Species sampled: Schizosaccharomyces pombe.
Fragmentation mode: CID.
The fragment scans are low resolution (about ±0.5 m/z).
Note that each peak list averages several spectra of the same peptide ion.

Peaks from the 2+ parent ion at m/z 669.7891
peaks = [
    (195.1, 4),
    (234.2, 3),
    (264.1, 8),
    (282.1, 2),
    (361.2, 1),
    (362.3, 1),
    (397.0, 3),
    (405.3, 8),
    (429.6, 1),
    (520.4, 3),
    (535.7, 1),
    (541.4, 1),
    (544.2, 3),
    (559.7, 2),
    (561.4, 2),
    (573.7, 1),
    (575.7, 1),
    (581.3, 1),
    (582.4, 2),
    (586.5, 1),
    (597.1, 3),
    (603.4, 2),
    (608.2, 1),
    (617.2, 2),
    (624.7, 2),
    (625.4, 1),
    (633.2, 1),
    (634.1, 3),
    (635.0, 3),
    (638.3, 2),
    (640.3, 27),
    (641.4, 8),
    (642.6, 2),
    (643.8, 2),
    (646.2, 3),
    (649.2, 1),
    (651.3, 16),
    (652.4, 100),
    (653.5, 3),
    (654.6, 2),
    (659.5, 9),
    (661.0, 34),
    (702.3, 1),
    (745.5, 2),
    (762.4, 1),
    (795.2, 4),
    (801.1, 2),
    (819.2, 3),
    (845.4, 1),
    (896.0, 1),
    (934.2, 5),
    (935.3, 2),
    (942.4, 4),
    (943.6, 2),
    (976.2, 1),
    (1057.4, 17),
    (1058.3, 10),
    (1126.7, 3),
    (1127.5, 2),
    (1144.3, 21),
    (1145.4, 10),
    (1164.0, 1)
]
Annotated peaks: 405.3 y_3 +TER, 795.2 y_6 +QFD, 942.4 y_7 +F, 1057.4 y_8 +D, 1144.3 y_9 +S, 195.1 b_2 +GH, 282.1 b_3 +S, 397.0 b_4 +D, 544.2 b_5 +F, 819.2 b_7 +QF, 934.2 b_8 +D, 264.1 b_3-H2O, 661.0 precursor-H2O++, 935.3 b_8 isotope, 943.6 y_7 isotope, 1058.3 y_8 isotope, 1145.4 y_9 isotope
Interpretation: GHSDFQFDTER
Posterior probability: 0.99
Modified residues: none
Elemental formula: C57H79N17O21
Calculated mass: 1337.5636 Da
Backbone bonds with an ion: 6 of 10
Stretches of unproven order: G1-H2, Q6-F7, T9-R11